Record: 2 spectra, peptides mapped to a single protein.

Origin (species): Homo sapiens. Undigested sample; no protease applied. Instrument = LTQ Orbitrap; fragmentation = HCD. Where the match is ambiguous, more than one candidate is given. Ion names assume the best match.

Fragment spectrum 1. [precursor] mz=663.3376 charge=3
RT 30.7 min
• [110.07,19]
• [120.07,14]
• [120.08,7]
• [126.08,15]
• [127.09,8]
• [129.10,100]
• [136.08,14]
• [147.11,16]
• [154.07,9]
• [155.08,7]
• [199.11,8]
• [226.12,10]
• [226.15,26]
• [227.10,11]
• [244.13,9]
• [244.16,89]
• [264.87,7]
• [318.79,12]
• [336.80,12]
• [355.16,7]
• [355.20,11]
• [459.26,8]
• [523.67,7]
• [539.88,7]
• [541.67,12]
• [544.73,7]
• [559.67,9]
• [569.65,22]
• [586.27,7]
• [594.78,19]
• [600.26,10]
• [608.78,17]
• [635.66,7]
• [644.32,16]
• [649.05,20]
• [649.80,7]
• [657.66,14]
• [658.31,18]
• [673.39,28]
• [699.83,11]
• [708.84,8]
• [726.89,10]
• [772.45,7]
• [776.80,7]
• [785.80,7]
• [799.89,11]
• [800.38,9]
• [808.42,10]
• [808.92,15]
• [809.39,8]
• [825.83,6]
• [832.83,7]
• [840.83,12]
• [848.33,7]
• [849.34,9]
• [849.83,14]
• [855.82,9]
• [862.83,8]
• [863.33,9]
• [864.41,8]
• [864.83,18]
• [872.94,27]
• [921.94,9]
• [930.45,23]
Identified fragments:
  147.11 y1
  244.16 y2
  459.26 y4
  673.39 y6
  772.45 y7
  726.89 y13 2+
  808.42 y14 2+
  930.45 y16 2+
  244.13 b2
  608.78 b10 2+
  658.31 b11 2+
  708.84 b12 2+
  129.10 y1-H2O
  226.15 y2-H2O
  355.20 y3-NH3
  921.94 y16-NH3 2+
  226.12 b2-H2O
  227.10 b2-NH3
  355.16 b3-H2O
  600.26 b10-NH3 2+
  649.80 b11-NH3 2+
  699.83 b12-H2O 2+
  799.89 b14-H2O 2+
  800.38 b14-NH3 2+
  864.41 b15-NH3 2+
  657.66 p-NH3 3+
  110.07 immonium H
  136.08 immonium Y
  808.92 y14 2+ isotope
Suggested sequence: KDEYACRVNHVTLSQPK (99%)

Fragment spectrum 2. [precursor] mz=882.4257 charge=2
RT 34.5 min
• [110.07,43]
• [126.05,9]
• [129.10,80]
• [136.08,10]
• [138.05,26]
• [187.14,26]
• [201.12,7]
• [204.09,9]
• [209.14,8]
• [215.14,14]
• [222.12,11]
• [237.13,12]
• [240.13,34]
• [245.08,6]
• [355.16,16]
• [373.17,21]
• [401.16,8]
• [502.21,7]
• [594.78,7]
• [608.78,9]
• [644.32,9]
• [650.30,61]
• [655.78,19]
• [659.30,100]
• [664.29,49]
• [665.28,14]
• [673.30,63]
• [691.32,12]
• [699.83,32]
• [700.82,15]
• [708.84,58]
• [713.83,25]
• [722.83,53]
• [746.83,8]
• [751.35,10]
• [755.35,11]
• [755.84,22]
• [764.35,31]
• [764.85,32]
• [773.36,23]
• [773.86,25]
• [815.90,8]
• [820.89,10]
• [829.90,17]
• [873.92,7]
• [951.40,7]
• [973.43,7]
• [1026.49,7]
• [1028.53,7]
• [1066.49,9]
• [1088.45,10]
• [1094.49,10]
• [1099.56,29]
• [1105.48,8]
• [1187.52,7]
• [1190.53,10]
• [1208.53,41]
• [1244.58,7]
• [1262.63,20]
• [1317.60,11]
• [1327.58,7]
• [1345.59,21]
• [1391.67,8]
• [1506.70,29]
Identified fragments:
  1028.53 y9
  1099.56 y10
  1262.63 y11
  1391.67 y12
  1506.70 y13
  373.17 b3
  502.21 b4
  1094.49 b9
  1208.53 b10
  1345.59 b11
  673.30 b11 2+
  722.83 b12 2+
  773.36 b13 2+
  829.90 b14 2+
  201.12 y2-H2O
  240.13 b2-H2O
  355.16 b3-H2O
  1190.53 b10-H2O
  1327.58 b11-H2O
  664.29 b11-H2O 2+
  713.83 b12-H2O 2+
  764.35 b13-H2O 2+
  764.85 b13-NH3 2+
  820.89 b14-H2O 2+
  1066.49 a9
  1317.60 a11
  187.14 internal TL-CO
  209.14 internal HV-CO
  215.14 internal TL
  237.13 internal HV
  245.08 internal DE
  110.07 immonium H
  136.08 immonium Y
  773.86 b13 2+ isotope
Suggested sequence: EKDEYACRVNHVTLS (99%)

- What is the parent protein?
  Beta-2-microglobulin (B2M, P61769).

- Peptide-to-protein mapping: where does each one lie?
  EKDEYACRVNHVTLS (94-108), KDEYACRVNHVTLSQPK (95-111).

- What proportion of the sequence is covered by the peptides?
  18 of 119 residues (15%).